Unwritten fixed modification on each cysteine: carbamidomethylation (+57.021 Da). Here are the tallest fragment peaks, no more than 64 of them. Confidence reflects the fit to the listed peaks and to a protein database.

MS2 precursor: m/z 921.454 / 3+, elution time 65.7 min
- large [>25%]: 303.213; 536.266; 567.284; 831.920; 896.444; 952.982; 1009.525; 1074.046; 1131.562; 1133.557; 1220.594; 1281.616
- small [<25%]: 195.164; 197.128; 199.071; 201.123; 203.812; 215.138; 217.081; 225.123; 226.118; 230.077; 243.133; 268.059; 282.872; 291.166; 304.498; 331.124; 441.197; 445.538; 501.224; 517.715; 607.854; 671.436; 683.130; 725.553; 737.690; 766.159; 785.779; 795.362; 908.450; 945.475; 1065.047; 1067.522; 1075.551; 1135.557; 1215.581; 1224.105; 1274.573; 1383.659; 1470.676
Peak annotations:
303.213,y2
831.920,y14^2
896.444,y15^2
952.982,y16^2
1009.525,y17^2
1074.046,y18^2
1131.562,y19^2
1224.105,y21^2
1281.616,y22^2
201.123,b2
501.224,b5
1065.047,y18-H2O^2
1215.581,y21-NH3^2
331.124,internal TDN
Plausible peptides:
- VTDNADELIENSSLTSQREEIDRK (prob. 90%)
PTMs: none
Molecular formula: C112H188N34O47
Explained intensity: 36%
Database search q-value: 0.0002
Source protein: Kinectin 1 (KTN1, A0A671USX8)
Residues: 1208-1231
Protein's organism: Sparus aurata
Precursor neutral mass: 2761.340 Da
Likely co-fragmented peptide: EIESYSPQLCVSSAGSK, charge 2, m/z 921.43; its peaks: b2 243.133, y3 291.166, y6 536.266, y8 795.362, y9 908.450, y11 1133.557, y12 1220.594, y13 1383.659, y14 1470.676

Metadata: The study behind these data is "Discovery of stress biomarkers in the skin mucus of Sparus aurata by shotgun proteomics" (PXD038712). Derived from Sparus aurata. The sample: material: skin mucus; treatment: hypoxia. Digestion: trypsin. Acquisition instrument: Q Exactive.